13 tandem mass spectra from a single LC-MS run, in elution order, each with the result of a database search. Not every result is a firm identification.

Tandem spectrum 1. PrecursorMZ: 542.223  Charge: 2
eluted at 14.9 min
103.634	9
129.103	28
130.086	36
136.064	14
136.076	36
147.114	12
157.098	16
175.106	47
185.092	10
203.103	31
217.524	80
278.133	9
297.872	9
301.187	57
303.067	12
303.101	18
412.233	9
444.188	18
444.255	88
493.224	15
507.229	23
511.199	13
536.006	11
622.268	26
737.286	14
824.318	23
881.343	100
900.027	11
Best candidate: no reliable match

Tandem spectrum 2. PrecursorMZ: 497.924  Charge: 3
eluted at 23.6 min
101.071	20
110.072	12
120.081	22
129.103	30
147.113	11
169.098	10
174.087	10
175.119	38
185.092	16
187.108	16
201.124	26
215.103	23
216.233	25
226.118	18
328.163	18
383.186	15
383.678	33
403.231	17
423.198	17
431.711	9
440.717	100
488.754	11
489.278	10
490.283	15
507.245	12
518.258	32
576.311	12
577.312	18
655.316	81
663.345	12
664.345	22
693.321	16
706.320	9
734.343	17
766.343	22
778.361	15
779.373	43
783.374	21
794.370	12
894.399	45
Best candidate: not identified
Part of the spectrum fits: DPQHDLDR (2+, m/z 498.23): 175.119 y1, 403.231 y3, 518.258 y4, 655.316 y5, 706.320 b6, 783.374 y6

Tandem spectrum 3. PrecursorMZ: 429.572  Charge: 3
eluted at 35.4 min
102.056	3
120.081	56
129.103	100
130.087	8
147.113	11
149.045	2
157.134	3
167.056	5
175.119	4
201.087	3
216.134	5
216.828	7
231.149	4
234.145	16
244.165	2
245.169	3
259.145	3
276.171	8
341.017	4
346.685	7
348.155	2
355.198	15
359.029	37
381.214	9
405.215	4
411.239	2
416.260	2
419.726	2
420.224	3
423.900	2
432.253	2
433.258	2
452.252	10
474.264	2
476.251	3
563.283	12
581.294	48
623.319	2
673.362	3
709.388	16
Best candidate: no reliable match
Part of the spectrum fits: FKEAFSK (2+, m/z 428.73): 147.113 y1, 234.145 y2, 276.171 b2, 381.214 y3, 405.215 b3, 452.252 y4, 476.251 b4, 581.294 y5, 623.319 b5, 709.388 y6

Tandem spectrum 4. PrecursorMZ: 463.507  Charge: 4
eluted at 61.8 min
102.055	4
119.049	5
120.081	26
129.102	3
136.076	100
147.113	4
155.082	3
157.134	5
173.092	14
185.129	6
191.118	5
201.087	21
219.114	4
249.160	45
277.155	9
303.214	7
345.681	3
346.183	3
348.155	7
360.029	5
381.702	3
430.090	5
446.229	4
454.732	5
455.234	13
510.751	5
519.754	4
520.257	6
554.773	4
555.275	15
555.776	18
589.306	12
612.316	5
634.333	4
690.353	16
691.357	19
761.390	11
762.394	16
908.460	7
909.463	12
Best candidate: none found

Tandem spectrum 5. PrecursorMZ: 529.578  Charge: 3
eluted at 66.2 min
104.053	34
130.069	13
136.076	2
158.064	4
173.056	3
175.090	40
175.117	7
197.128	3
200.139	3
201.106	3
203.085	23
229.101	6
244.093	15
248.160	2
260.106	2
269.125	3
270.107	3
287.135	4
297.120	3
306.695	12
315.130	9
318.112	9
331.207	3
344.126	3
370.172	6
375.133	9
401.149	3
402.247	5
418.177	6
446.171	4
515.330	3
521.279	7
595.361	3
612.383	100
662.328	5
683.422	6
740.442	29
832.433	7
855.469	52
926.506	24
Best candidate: no peptide assigned
Part of the spectrum fits: MADGAPLAGVR (2+, m/z 529.28): 203.085 b2, 318.112 b3, 331.207 y3, 375.133 b4, 402.247 y4, 446.171 b5, 515.330 y5, 612.383 y6, 683.422 y7, 740.442 y8, 855.469 y9, 926.506 y10

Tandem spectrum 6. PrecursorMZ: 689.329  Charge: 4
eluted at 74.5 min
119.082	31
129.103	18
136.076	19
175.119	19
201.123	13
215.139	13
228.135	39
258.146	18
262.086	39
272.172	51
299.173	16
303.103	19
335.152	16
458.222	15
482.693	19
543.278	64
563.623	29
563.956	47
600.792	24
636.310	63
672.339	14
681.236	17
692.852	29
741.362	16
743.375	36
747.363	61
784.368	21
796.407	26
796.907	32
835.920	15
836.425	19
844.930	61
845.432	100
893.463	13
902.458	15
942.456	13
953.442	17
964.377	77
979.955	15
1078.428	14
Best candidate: SGLEEPGKDGDGQTLANGLGPGGDSNRR [about even]
Annotation: 175.119 y1, 458.222 y9²⁺, 543.278 y11²⁺, 258.146 b3

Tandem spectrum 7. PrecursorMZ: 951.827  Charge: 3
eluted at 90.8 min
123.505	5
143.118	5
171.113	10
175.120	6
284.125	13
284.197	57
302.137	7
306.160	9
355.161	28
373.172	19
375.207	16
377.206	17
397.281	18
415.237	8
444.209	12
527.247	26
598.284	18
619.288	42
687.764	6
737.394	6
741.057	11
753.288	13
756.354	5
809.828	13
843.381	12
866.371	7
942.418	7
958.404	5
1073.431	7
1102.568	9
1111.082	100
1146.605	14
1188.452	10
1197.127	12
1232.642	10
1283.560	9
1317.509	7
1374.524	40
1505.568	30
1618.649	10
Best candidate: no peptide assigned
Part of the spectrum fits: GIIIMGEDDDSHPSEMR (2+, m/z 951.43): 171.113 b2, 175.120 y1, 284.197 b3, 306.160 y2, 397.281 b4, 619.288 y5, 843.381 y7, 958.404 y8, 1073.431 y9, 1188.452 y10, 1283.560 b12, 1317.509 y11, 1374.524 y12, 1505.568 y13, 1618.649 y14

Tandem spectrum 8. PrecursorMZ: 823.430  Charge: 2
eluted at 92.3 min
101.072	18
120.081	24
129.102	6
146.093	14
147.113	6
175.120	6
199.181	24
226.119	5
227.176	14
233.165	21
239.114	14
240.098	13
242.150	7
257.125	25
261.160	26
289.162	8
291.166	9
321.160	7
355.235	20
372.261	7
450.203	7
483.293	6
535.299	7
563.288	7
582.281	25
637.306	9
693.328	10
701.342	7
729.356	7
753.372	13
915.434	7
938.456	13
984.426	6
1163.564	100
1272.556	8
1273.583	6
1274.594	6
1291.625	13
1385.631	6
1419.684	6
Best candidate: LIQQPQNASMFVNR [highly likely]
Modified residues: none
Annotation: 175.120 y1, 289.162 y2, 535.299 y4, 753.372 y6, 938.456 y8, 1163.564 y10, 582.281 y10²⁺, 1291.625 y11, 1419.684 y12, 227.176 b2, 355.235 b3, 483.293 b4, 1274.594 y11-NH3, 637.306 y11-H2O²⁺, 701.342 y12-H2O²⁺, 199.181 a2, 226.119 internal-QP, 242.150 internal-IQ, 257.125 internal-QQ, 101.072 imm(Q), 120.081 imm(F)
Probable second peptide in the scan: IFINNEWHDSVSGK (2+, m/z 823.40): 147.113 y1, 261.160 b2, 291.166 y3, 729.356 y7, 915.434 y8, 1272.556 y11

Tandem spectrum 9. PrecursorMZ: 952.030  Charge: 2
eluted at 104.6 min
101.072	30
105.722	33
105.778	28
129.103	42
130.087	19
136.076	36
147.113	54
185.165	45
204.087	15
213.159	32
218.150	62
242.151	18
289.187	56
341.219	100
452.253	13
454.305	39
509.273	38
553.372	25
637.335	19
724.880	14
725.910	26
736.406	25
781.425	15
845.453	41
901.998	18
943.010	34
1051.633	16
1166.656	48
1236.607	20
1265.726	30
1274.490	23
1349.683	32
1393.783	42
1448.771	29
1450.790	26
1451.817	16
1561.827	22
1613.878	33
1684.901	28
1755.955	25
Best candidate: no peptide assigned

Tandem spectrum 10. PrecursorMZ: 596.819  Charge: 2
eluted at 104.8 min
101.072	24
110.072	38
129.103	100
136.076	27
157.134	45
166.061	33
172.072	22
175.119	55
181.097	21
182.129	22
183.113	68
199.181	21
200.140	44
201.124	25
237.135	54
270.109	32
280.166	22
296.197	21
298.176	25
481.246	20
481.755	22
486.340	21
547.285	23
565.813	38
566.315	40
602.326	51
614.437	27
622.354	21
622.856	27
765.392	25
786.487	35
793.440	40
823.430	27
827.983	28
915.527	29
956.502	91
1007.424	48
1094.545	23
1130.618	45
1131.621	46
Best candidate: unknown
Part of the spectrum fits: QVGNVTKPTVIISQEGDKVVIR (4+, m/z 595.85): 175.119 y1, 486.340 y4, 614.437 y5, 786.487 y7, 915.527 y8, 1130.618 y10

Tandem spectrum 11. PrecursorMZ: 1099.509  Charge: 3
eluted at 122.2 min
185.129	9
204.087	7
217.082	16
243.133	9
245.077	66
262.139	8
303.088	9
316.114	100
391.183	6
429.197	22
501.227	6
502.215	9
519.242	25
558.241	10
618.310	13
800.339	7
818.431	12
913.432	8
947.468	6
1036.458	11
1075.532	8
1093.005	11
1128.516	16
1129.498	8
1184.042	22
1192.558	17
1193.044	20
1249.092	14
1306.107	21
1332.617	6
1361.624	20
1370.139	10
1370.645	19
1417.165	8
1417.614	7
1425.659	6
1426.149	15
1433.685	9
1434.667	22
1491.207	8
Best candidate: DEALEQNIQALEENHQTQEQESLVQEDK with an M+1 precursor [highly likely]
Modified residues: none
Annotation: 262.139 y2, 391.183 y3, 519.242 y4, 618.310 y5, 818.431 y7, 947.468 y8, 1075.532 y9, 1332.617 y11, 1433.685 y12, 245.077 b2, 316.114 b3, 429.197 b4, 558.241 b5, 800.339 b7, 913.432 b8, 501.227 y4-H2O, 502.215 y4-NH3, 1425.659 y24-NH3²⁺, 217.082 a2, 185.129 internal-AL, 243.133 internal-LE, 1426.149 y24-NH3²⁺ M+1

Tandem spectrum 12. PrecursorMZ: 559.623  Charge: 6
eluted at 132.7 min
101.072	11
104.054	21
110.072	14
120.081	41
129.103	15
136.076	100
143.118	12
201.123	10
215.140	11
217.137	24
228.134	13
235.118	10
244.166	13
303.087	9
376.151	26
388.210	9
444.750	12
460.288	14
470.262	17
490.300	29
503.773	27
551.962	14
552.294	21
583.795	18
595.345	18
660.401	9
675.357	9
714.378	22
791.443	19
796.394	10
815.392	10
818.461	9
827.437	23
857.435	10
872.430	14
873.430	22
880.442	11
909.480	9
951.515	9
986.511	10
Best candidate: none found

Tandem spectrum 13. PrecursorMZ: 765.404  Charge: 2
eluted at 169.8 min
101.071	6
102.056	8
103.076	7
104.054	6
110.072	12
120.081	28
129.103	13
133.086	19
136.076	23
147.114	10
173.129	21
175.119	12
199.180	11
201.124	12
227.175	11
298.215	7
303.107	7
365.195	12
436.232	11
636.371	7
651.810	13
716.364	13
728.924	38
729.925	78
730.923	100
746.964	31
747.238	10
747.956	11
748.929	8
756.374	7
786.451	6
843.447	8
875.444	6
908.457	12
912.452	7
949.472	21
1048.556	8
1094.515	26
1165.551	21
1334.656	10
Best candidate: none found

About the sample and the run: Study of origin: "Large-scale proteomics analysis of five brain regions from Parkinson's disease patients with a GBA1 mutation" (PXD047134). Sample origin: Homo sapiens. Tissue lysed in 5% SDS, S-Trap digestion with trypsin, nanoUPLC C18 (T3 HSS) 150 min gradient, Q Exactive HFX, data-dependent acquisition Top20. The sample: material: brain tissue; clinical group: idiopathic Parkinson's disease. Proteolysis was carried out with trypsin. Fragment ions were generated by HCD.